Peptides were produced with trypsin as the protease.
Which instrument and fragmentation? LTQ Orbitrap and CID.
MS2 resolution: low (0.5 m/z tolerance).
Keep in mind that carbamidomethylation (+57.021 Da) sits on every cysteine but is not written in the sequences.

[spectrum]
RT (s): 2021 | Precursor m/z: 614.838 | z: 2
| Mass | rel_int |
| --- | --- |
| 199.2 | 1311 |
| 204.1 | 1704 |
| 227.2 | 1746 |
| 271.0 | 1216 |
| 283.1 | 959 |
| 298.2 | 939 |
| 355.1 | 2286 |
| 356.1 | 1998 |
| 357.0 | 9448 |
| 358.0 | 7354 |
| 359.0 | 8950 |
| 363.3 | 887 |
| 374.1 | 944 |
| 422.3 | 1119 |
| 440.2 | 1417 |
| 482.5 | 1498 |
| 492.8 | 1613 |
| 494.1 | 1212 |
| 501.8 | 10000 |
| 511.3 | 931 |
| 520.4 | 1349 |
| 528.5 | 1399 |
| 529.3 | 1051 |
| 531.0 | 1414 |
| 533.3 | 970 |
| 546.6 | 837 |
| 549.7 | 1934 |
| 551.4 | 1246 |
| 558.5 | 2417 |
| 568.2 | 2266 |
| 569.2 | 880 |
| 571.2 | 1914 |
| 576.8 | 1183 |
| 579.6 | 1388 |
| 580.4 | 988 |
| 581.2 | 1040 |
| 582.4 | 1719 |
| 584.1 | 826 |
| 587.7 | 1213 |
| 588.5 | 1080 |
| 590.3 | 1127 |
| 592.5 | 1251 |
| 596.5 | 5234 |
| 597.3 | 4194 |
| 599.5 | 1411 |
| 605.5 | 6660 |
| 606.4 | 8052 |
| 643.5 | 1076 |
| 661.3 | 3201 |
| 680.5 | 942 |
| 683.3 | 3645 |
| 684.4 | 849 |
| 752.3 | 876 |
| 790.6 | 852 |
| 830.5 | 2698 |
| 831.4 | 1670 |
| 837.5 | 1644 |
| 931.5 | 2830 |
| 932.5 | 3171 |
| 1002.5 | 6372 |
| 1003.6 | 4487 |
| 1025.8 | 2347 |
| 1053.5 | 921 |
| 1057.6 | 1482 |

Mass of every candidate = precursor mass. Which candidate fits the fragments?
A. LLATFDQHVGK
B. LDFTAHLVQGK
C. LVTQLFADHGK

A: LLATFDQHVGK. Ion matches (b and y): 14 for A, 4 for B and 3 for C.

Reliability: very strong, 99%
Fragment annotation:
204.1  y2
440.2  y4
568.2  y5
683.3  y6
830.5  y7
931.5  y8
1002.5  y9
501.8  y9++
558.5  y10++
227.2  b2
298.2  b3
661.3  b6
422.3  y4-H2O
199.2  a2
605.5  p-H2O++
569.2  y5 13C
684.4  y6 13C
831.4  y7 13C
1003.6  y9 13C